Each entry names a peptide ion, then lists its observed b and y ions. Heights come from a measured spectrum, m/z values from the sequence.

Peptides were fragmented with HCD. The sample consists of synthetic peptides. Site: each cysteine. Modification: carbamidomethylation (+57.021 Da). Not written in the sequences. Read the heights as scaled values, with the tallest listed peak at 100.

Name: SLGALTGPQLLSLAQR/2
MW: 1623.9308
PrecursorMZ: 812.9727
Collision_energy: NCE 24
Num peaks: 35
175.119 8 y1
201.123 6 b2
258.145 16 b3
303.178 10 y2
329.182 43 b4
374.215 21 y3
442.266 32 b5
487.299 10 y4
513.309 6 y9++
541.819 5 y10++
543.314 24 b6
574.331 37 y5
592.343 15 y11++
600.335 14 b7
648.885 21 y12++
684.404 5 y13++
687.415 25 y6
697.388 1 b8
712.915 18 y14++
769.457 1 y15++
800.499 9 y7
825.446 3 b9
928.557 2 y8
938.531 7 b10
1025.610 61 y9
1051.615 7 b11
1082.632 100 y10
1138.647 2 b12
1183.679 81 y11
1251.731 2 b13
1296.763 15 y12
1322.768 1 b14
1367.801 1 y13
1424.822 3 y14
1450.826 1 b15

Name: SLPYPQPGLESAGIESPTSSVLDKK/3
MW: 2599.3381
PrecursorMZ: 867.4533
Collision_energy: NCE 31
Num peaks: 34
147.113 8 y1
201.123 20 b2
275.208 26 y2
298.176 21 b3
390.235 8 y3
461.239 4 b4
487.779 19 y9++
503.319 9 y4
531.295 12 y10++
595.817 6 y11++
602.387 3 y5
680.870 5 y13++
686.351 2 b6
689.419 4 y6
759.904 3 y15++
776.451 5 y7
783.404 2 b7
824.425 3 y16++
877.499 7 y8
880.967 2 y17++
958.005 100 y19++
974.552 31 y9
1022.034 3 y20++
1061.584 27 y10
1070.560 66 y21++
1152.092 8 y22++
1190.626 20 y11
1200.618 13 y23++
1297.642 2 b13
1303.710 4 y12
1360.732 11 y13
1431.769 3 y14
1518.801 7 y15
1915.002 4 y19

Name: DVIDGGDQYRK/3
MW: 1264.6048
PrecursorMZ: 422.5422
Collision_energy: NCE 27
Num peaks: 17
147.113 5 y1
215.103 28 b2
297.672 3 y4++
303.214 3 y2
328.187 1 b3
355.185 4 y5++
383.696 7 y6++
412.206 75 y7++
466.277 6 y3
469.720 100 y8++
526.262 98 y9++
575.796 1 y10++
594.336 14 y4
709.363 4 y5
766.384 5 y6
823.406 28 y7
938.433 31 y8

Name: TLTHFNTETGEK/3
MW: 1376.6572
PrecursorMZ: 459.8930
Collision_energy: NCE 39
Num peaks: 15
147.113 100 y1
167.092 35 y3++
215.139 26 b2
276.155 15 y2
333.177 61 y3
434.225 92 y4
453.246 9 b4
531.746 40 y9++
563.267 16 y5
600.314 10 b5
638.812 7 y11++
664.315 22 y6
714.357 12 b6
778.358 30 y7
925.426 50 y8

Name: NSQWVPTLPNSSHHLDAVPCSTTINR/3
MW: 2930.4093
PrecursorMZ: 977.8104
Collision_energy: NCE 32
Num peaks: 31
175.119 4 y1
202.082 6 b2
289.162 2 y2
330.141 41 b3
402.246 1 y3
474.732 2 y8++
503.294 2 y4
516.220 36 b4
604.341 1 y5
615.289 13 b5
691.373 3 y6
742.370 2 y13++
810.899 2 y14++
851.404 2 y7
854.415 1 y15++
897.931 2 y16++
948.457 54 y8
1003.479 39 y18++
1047.525 6 y9
1060.021 8 y19++
1110.545 4 y20++
1118.562 15 y10
1137.569 2 b10
1159.071 100 y21++
1208.605 13 y22++
1233.589 10 y11
1301.645 5 y23++
1346.673 10 y12
1483.732 10 y13
1620.791 2 y14
1707.823 1 y15

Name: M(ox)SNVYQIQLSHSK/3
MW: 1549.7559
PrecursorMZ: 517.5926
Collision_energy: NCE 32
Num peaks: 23
147.113 44 y1
234.145 26 y2
235.075 37 b2
286.164 5 y5++
349.118 20 b3
350.193 7 y6++
371.204 35 y3
406.735 12 y7++
448.186 99 b4
458.236 68 y4
470.764 4 y8++
552.296 30 y9++
571.320 100 y5
601.830 8 y10++
611.249 32 b5
658.852 4 y11++
699.378 91 y6
702.367 2 y12++
739.308 26 b6
812.462 58 y7
852.392 6 b7
940.521 13 y8
1103.584 14 y9